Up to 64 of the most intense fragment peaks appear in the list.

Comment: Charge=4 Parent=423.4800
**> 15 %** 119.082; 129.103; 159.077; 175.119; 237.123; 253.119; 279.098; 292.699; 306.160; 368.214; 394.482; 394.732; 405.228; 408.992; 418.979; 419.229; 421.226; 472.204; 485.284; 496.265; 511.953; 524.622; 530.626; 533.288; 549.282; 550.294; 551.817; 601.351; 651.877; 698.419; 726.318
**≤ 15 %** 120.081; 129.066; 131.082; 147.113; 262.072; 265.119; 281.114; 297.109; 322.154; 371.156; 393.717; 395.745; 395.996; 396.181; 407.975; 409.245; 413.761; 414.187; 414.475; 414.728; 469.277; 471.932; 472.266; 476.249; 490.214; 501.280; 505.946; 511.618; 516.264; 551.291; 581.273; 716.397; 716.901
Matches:
1) TGTETVFEKPKAGPTK | almost certain, 99%
Elemental formula: C75H123N19O25
Monoisotopic mass: 1689.8938 Da
Error: -1.7 ppm
Protein match: Musculoskeletal embryonic nuclear protein 1 (MUSTN1, Q8IVN3)
Protein positions: 63-78
Organism: Homo sapiens
Peaks accounted for:
imm F: 120.081
y(1)-H2O: 129.103
a(2): 131.082
y(1): 147.113
b(2): 159.077
y(10)^3+: 368.214
b(4)-H2O: 371.156
y(8)^2+: 413.761
parent-H2O^4+: 418.979
parent-NH3^4+: 419.229
y(9)-H2O^2+: 469.277
b(5)-H2O: 472.204
b(5): 490.214
y(14)^3+: 511.618
y(14)^3+ isotope: 511.953
y(15)^3+: 530.626
y(10)^2+: 551.817
y(11)^2+: 601.351
y(12)^2+: 651.877
y(7): 698.419
y(13)^2+: 716.397
y(13)^2+ isotope: 716.901

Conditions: The sample material stems from Homo sapiens. Digestion protease: trypsin. How were the ions fragmented? By HCD.